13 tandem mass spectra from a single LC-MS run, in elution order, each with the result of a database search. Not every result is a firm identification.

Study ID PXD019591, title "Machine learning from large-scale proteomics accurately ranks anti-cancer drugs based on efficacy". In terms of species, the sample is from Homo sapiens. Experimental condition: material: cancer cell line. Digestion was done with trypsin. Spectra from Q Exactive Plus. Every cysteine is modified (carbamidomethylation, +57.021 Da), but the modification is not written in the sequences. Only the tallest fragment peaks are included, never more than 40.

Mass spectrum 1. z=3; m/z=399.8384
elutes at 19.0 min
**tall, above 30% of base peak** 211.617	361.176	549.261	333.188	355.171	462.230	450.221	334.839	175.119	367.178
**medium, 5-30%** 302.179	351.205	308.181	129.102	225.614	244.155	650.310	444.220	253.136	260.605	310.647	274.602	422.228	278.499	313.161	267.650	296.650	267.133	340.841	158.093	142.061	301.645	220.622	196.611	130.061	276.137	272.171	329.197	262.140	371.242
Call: SRS[Phospho]HTSEGTR
Confidence in the match: moderate, 65%
Alternative assignments: S[Phospho]RSHTSEGTR (very low, 35%)
Protein match: Protein NDRG1 (NDRG1, Q92597)
Taxon: Homo sapiens
Labelled peaks (first sequence): 158.09 y(1)-NH3+ | 175.12 y(1)+ | 225.61 b(4)-H3PO4++ | 274.60 b(4)++ | 276.14 b(5)-H3PO4++ | 313.16 b(3)-H3PO4+ | 333.19 y(3)+ | 367.18 precursor-H3PO4+++ | 444.22 y(4)-H2O+ | 450.22 b(4)-H3PO4+ | 462.23 y(4)+ | 549.26 y(5)+ | 650.31 y(6)+

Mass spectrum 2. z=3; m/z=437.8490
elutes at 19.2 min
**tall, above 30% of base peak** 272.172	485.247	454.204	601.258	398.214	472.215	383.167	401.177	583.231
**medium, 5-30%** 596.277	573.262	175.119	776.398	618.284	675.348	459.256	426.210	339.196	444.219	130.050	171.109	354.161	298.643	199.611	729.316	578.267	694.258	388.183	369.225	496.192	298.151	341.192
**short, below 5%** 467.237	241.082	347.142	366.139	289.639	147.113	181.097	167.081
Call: ERDAEQSGS[Phospho]PR
Confidence in the match: very high, 99%
Monoisotopic mass: 1310.5252 Da
Bond coverage: 7 of 10
Protein match: Nuclear factor 1 C-type (NFIC, P08651)
Taxon: Homo sapiens
Order not shown by the fragments: E1-D3, G8-S9
Labelled peaks: 175.12 y(1)+ | 199.61 y(4)-H3PO4++ | 272.17 y(2)+ | 341.19 y(3)-H3PO4+ | 347.14 y(6)-H2O++ | 383.17 b(3)-H2O+ | 398.21 y(4)-H3PO4+ | 401.18 b(3)+ | 444.22 a(4)+ | 454.20 b(4)-H2O+ | 472.22 b(4)+ | 485.25 y(5)-H3PO4+ | 496.19 y(4)+ | 573.26 a(5)+ | 601.26 b(5)+ | 694.26 y(6)-NH3+ | 729.32 b(6)+

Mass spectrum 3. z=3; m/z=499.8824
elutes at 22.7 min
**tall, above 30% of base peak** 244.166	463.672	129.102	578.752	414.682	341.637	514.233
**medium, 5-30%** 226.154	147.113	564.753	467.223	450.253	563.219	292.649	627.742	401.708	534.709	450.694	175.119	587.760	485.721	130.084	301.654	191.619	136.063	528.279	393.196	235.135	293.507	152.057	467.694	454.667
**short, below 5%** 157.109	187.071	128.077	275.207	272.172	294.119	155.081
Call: RRS[Phospho]SDEDAAGEPK
Confidence in the match: low, 60%
Alternative assignments: RRSS[Phospho]DEDAAGEPK (very low, 35%)
Protein match: DNA-directed RNA polymerase III subunit RPC3 (POLR3C, Q9BUI4)
Taxon: Homo sapiens
Labelled peaks (first sequence): 129.10 y(1)-H2O+ | 130.08 y(1)-NH3+ | 147.11 y(1)+ | 157.11 b(2)++ | 187.07 DA internal | 191.62 b(3)-H3PO4++ | 226.15 y(2)-H2O+ | 235.14 b(4)-H3PO4++ | 244.17 y(2)+ | 292.65 b(5)-H3PO4++ | 341.64 b(5)++ | 414.68 b(7)-H3PO4++ | 454.67 b(7)-H2O++ | 463.67 b(7)++ | 467.22 precursor-H3PO4+++ | 485.72 b(9)-H3PO4++ | 514.23 b(10)-H3PO4++ | 534.71 b(9)++ | 563.22 b(10)++ | 578.75 b(11)-H3PO4++ | 627.74 b(11)++

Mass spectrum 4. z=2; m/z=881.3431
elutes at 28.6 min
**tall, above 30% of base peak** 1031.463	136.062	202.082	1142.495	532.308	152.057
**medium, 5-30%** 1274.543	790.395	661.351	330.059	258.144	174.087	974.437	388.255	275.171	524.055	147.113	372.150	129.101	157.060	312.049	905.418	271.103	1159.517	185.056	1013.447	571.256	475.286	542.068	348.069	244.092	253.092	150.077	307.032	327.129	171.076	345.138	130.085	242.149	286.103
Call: NSSTDQGS[Phospho]DEEGSLQK
Confidence in the match: very high, 99%
Monoisotopic mass: 1760.6738 Da
Bond coverage: 9 of 15
Protein match: General transcription factor 3C polypeptide 1 (GTF3C1, Q12789)
Taxon: Homo sapiens
Order not shown by the fragments: N1-S2, S3-S8
Labelled peaks: 129.10 y(1)-H2O+ | 130.09 y(1)-NH3+ | 147.11 y(1)+ | 174.09 a(2)+ | 185.06 b(2)-NH3+ | 202.08 b(2)+ | 242.15 LQ internal | 244.09 DQ internal | 258.14 y(2)-NH3+ | 271.10 b(3)-H2O+ | 275.17 y(2)+ | 327.13 TDQ-H2O internal | 345.14 TDQ internal | 372.15 b(4)-H2O+ | 388.26 y(3)+ | 475.29 y(4)+ | 532.31 y(5)+ | 661.35 y(6)+ | 790.40 y(7)+ | 905.42 y(8)+ | 974.44 y(9)-H3PO4+ | 1031.46 y(10)-H3PO4+ | 1159.52 y(11)-H3PO4+ | 1274.54 y(12)-H3PO4+

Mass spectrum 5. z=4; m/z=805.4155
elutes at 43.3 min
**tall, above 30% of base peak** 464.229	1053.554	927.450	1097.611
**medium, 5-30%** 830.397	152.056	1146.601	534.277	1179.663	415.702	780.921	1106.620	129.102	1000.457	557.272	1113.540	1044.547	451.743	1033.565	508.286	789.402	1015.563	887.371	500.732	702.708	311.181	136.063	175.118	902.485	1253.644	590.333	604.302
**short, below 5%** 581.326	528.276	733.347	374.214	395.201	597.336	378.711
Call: GPRPGS[Phospho]PSALLPGPGRPPPPPTKPPETEAQR
Confidence in the match: high, 85%
Monoisotopic mass: 3217.6397 Da
Bond coverage: 13 of 30
Protein match: RNA pseudouridylate synthase domain-containing protein 1 (RPUSD1, Q9UJJ7)
Taxon: Homo sapiens
Order not shown by the fragments: G1-R3, P4-A9, P12-R16, P21-T22, T27-E28, A29-Q30
Labelled peaks: 175.12 y(1)+ | 311.18 b(3)+ | 374.21 y(3)+ | 395.20 b(9)-H3PO4++ | 415.70 y(7)++ | 451.74 b(10)-H3PO4++ | 464.23 y(8)++ | 500.73 b(10)++ | 508.29 b(11)-H3PO4++ | 528.28 y(9)++ | 534.28 b(6)-H3PO4+ | 557.27 b(11)++ | 604.30 y(5)+ | 702.71 y(20)+++ | 733.35 y(6)+ | 780.92 precursor-H3PO4++++ | 789.40 b(16)++ | 830.40 y(7)+ | 887.37 b(9)+ | 902.49 b(10)-H3PO4+ | 927.45 y(8)+ | 1000.46 b(10)+ | 1015.56 b(11)-H3PO4+ | 1033.57 b(22)-H3PO4++ | 1044.55 y(20)-H2O++ | 1053.55 y(20)++ | 1097.61 b(23)-H3PO4++ | 1113.54 b(11)+ | 1146.60 b(23)++ | 1253.64 y(11)+

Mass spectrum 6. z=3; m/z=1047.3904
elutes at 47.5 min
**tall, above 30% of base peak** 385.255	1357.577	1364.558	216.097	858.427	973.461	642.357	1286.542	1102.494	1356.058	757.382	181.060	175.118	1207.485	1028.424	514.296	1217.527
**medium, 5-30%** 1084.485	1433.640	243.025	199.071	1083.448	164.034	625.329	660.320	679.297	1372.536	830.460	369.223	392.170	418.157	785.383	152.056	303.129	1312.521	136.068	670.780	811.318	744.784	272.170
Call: SQSDLDDQHDYDS[Phospho]VAS[Phospho]DEDTDQEPLR
Confidence in the match: moderate, 75%
Alternative assignments: SQSDLDDQHDY[Phospho]DSVAS[Phospho]DEDTDQEPLR (very low, 20%)
Protein match: ARF GTPase-activating protein GIT1 (GIT1, Q9Y2X7)
Taxon: Homo sapiens
Labelled peaks (first sequence): 175.12 y(1)+ | 199.07 b(2)-NH3+ | 216.10 b(2)+ | 303.13 b(3)+ | 385.26 y(3)+ | 418.16 b(4)+ | 514.30 y(4)+ | 625.33 y(5)-NH3+ | 642.36 y(5)+ | 679.30 y(12)-H3PO4++ | 744.78 b(13)-H3PO4++ | 757.38 y(6)+ | 858.43 y(7)+ | 973.46 y(8)+ | 1084.49 y(9)-H2O+ | 1102.49 y(9)+ | 1217.53 y(10)+ | 1286.54 y(11)-H3PO4+ | 1357.58 y(12)-H3PO4+

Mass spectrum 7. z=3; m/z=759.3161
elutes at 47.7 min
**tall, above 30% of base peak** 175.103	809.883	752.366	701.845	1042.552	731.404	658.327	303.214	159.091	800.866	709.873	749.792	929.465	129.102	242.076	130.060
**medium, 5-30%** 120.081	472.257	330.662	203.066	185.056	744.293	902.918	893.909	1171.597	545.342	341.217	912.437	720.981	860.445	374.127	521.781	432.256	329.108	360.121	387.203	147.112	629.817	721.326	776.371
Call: DSGNWDTSGSELS[Phospho]EGELEKR
Confidence in the match: very high, 99%
Monoisotopic mass: 2274.9278 Da
Bond coverage: 7 of 19
Protein match: Pre-mRNA-processing factor 40 homolog A (PRPF40A, O75400)
Taxon: Homo sapiens
Order not shown by the fragments: D1-S2, G3-N4, W5-S13, G15-E16, K19-R20
Labelled peaks: 159.09 Imm-W | 185.06 b(2)-H2O+ | 203.07 b(2)+ | 242.08 b(3)-H2O+ | 303.21 y(2)+ | 374.13 b(4)+ | 432.26 y(3)+ | 521.78 y(9)-H3PO4++ | 545.34 y(4)+ | 629.82 y(11)-H3PO4++ | 658.33 y(12)-H3PO4++ | 701.85 y(13)-H3PO4++ | 731.40 y(6)+ | 752.37 y(14)-H3PO4++ | 809.88 y(15)-H3PO4++ | 860.45 y(7)+ | 902.92 y(16)-H3PO4++ | 929.47 y(8)-H3PO4+ | 1042.55 y(9)-H3PO4+ | 1171.60 y(10)-H3PO4+

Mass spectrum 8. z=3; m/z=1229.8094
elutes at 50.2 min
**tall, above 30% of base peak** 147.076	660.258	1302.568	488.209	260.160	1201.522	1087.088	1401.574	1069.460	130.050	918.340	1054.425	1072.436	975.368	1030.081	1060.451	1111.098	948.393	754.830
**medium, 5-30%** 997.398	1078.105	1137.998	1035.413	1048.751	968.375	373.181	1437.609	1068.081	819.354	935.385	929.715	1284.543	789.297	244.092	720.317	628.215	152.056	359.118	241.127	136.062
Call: TRDDGDEEGLLTHS[Phospho]EEELEHS[Phospho]QDTDADDGALQ
Confidence in the match: low, 50%
Alternative assignments: TRDDGDEEGLLTHS[Phospho]EEELEHSQDT[Phospho]DADDGALQ (low, 50%)
Protein match: RNA-binding protein Raly (RALY, Q9UKM9)
Taxon: Homo sapiens
Labelled peaks (first sequence): 130.05 y(1)-NH3+ | 147.08 y(1)+ | 241.13 b(2)-NH3+ | 244.09 QD internal | 260.16 y(2)+ | 359.12 ADDG internal | 373.18 b(3)+ | 488.21 b(4)+ | 660.26 b(6)+ | 720.32 b(13)++ | 754.83 b(14)-H3PO4++ | 789.30 b(7)+ | 819.35 b(15)-H3PO4++ | 918.34 b(8)+ | 948.39 b(17)-H3PO4++ | 975.37 b(9)+ | 997.40 b(17)++ | 1069.46 b(19)-H3PO4++ | 1138.00 b(20)-H3PO4++ | 1201.52 b(11)+ | 1302.57 b(12)+

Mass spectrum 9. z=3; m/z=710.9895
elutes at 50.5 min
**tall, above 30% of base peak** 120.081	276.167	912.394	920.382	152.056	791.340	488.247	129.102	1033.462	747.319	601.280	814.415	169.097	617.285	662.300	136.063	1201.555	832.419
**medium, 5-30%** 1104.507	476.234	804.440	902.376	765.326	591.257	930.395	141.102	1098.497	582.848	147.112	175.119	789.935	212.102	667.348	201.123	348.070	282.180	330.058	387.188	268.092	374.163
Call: RVSAT[Phospho]TSFPALEEADAEEK
Confidence in the match: low, 40%
Alternative assignments: RVS[Phospho]ATTSFPALEEADAEEK (very low, 35%); RVSATT[Phospho]SFPALEEADAEEK (very low, 20%)
Protein match: Ras-related protein Rab-44 (RAB44, Q7Z6P3)
Taxon: Homo sapiens
Labelled peaks (first sequence): 120.08 b(2)-NH3++ | 129.10 y(1)-H2O+ | 141.10 PA-CO internal | 147.11 y(1)+ | 169.10 PA internal | 282.18 PAL internal | 387.19 y(3)-H2O+ | 476.23 y(4)+ | 591.26 y(5)+ | 601.28 y(11)++ | 662.30 y(6)+ | 765.33 b(7)-H2O+ | 791.34 y(7)+ | 832.42 b(8)-H3PO4+ | 902.38 y(8)-H2O+ | 912.39 b(8)-H2O+ | 920.38 y(8)+ | 930.40 b(8)+ | 1033.46 y(9)+ | 1098.50 b(10)+ | 1104.51 y(10)+ | 1201.56 y(11)+

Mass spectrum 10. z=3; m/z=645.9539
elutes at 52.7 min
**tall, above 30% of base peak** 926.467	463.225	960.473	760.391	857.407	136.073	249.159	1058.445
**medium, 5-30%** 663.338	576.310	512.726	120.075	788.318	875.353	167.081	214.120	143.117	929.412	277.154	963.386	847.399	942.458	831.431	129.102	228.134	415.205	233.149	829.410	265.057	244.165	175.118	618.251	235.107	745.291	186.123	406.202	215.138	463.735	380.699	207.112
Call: IYSFTDNAPS[Phospho]PSIGGSSR
Confidence in the match: very high, 99%
Monoisotopic mass: 1934.8411 Da
Bond coverage: 8 of 17
Protein match: Zinc finger protein 609 (ZNF609, O15014)
Taxon: Homo sapiens
Order not shown by the fragments: I1-Y2, S3-A8, P9-S10, G15-S17
Labelled peaks: 136.07 Imm-Y | 175.12 y(1)+ | 207.11 SF-CO internal | 228.13 IGG internal | 235.11 SF internal | 249.16 a(2)+ | 265.06 PS[Phospho] internal | 277.15 b(2)+ | 380.70 y(8)++ | 406.20 y(4)+ | 415.21 y(9)-H3PO4++ | 463.23 y(5)+ | 463.74 y(10)-H3PO4++ | 512.73 y(10)++ | 576.31 y(6)+ | 663.34 y(7)+ | 760.39 y(8)+ | 829.41 y(9)-H3PO4+ | 926.47 y(10)-H3PO4+

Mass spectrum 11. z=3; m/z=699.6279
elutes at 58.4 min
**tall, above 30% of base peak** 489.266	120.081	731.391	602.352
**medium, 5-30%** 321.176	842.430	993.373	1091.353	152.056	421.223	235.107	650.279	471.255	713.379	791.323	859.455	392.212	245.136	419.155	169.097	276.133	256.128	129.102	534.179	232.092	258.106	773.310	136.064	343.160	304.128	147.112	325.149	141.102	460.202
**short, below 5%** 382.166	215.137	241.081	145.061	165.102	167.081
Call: SGSLDDS[Phospho]FSDFQELPASSK
Confidence in the match: moderate, 65%
Alternative assignments: SGSLDDSFS[Phospho]DFQELPASSK (very low, 30%)
Protein match: Synergin gamma (SYNRG, Q9UMZ2)
Taxon: Homo sapiens
Labelled peaks (first sequence): 120.08 Imm-F | 129.10 y(1)-H2O+ | 141.10 PA-CO internal | 145.06 b(2)+ | 147.11 y(1)+ | 169.10 PA internal | 232.09 b(3)+ | 235.11 FS internal | 245.14 y(5)++ | 256.13 PAS internal | 258.11 QE internal | 276.13 FQ internal | 321.18 y(3)+ | 343.16 PASS internal | 392.21 y(4)+ | 421.22 y(8)-H2O++ | 460.20 b(5)+ | 471.26 y(5)-H2O+ | 489.27 y(5)+ | 602.35 y(6)+ | 713.38 y(7)-H2O+ | 731.39 y(7)+ | 791.32 b(8)-H3PO4+ | 842.43 y(8)-NH3+ | 859.46 y(8)+ | 993.37 b(10)-H3PO4+ | 1091.35 b(10)+

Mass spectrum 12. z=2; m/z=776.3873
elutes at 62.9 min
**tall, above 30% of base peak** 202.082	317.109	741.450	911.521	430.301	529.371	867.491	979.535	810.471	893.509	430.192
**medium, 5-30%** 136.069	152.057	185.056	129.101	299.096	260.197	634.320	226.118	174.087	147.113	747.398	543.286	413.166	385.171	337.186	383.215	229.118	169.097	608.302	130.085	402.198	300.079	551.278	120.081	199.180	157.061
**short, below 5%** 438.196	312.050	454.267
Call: NSDLLTS[Phospho]PDVGLLK
Confidence in the match: very high, 98%
Monoisotopic mass: 1550.7593 Da
Bond coverage: 8 of 13
Protein match: Transcription factor Jun (JUN, P05412)
Taxon: Homo sapiens
Order not shown by the fragments: N1-S2, L5-S7, P8-D9, G11-L12
Labelled peaks: 129.10 y(1)-H2O+ | 130.09 y(1)-NH3+ | 147.11 y(1)+ | 174.09 a(2)+ | 185.06 b(2)-NH3+ | 202.08 b(2)+ | 229.12 DL internal | 260.20 y(2)+ | 299.10 b(3)-H2O+ | 300.08 b(3)-NH3+ | 317.11 b(3)+ | 402.20 a(4)+ | 413.17 b(4)-NH3+ | 430.19 b(4)+ | 430.30 y(4)+ | 529.37 y(5)+ | 741.45 y(7)+ | 810.47 y(8)-H3PO4+ | 911.52 y(9)-H3PO4+

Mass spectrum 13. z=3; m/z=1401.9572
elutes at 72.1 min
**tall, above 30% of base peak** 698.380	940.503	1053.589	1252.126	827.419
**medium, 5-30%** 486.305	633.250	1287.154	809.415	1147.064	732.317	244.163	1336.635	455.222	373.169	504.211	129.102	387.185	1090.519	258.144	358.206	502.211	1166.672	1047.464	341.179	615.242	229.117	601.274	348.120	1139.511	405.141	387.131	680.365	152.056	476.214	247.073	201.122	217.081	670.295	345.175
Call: MDTGVEVSDIGSQDAPIILS[Phospho]DS[Phospho]EEEEMIILEPDKNPK
Confidence in the match: moderate, 80%
Labelled peaks: 129.10 y(1)-H2O+ | 201.12 VE-CO internal | 217.08 DT internal | 229.12 VE internal | 244.16 y(2)+ | 247.07 b(2)+ | 258.14 TGV internal | 341.18 y(3)-NH3+ | 348.12 b(3)+ | 358.21 y(3)+ | 373.17 DTGV internal | 387.13 b(4)-H2O+ | 387.19 TGVE internal | 405.14 b(4)+ | 455.22 PDKN internal | 476.21 a(5)+ | 486.31 y(4)+ | 504.21 b(5)+ | 615.24 b(6)-H2O+ | 633.25 b(6)+ | 680.37 y(6)-H2O+ | 698.38 y(6)+ | 732.32 b(7)+ | 809.42 y(7)-H2O+ | 827.42 y(7)+ | 940.50 y(8)+ | 1047.46 b(10)+ | 1053.59 y(9)+ | 1139.51 y(19)-H3PO4++ | 1166.67 y(10)+ | 1336.64 y(23)-H3PO4++